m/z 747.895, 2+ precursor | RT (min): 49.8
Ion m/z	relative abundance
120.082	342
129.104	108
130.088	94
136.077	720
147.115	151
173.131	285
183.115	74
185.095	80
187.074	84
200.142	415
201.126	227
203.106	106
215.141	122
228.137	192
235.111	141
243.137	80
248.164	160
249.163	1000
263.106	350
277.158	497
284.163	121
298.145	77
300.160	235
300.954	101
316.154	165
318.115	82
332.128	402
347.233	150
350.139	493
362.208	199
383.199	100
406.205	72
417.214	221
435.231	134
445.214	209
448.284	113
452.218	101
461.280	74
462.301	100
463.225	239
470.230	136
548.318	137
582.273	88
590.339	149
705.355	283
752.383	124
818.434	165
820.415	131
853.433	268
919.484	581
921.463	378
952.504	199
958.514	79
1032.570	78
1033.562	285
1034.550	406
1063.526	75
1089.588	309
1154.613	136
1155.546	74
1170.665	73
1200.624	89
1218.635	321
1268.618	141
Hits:
  YLEGITIDEVNTK, secure
PTMs: none | Calculated mass: 1493.7613 Da | Share of listed intensity explained: 43% | Bond coverage: 10 of 12 | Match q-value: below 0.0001 | Neutral mass: 1493.775 Da
Peak labels: 129.104 y1-H2O, 130.088 y1-NH3, 136.077 Imm-Y, 147.115 y1, 248.164 y2, 249.163 a2, 277.158 b2, 300.160 int(LEG), 362.208 y3, 406.205 b3, 435.231 a4, 445.214 b4-H2O, 461.280 y4, 463.225 b4, 705.355 y6, 818.434 y7, 919.484 y8, 1032.570 y9, 1089.588 y10, 1200.624 y11-H2O, 1218.635 y11

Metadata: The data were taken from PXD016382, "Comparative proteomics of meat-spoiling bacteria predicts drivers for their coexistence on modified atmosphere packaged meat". Experimental condition: material: bacterial cells; medium: meat simulation medium; time: exponential growth phase. Peptides were produced with trypsin as the protease. The instrument was Q Exactive HF-X, and the fragmentation method was HCD.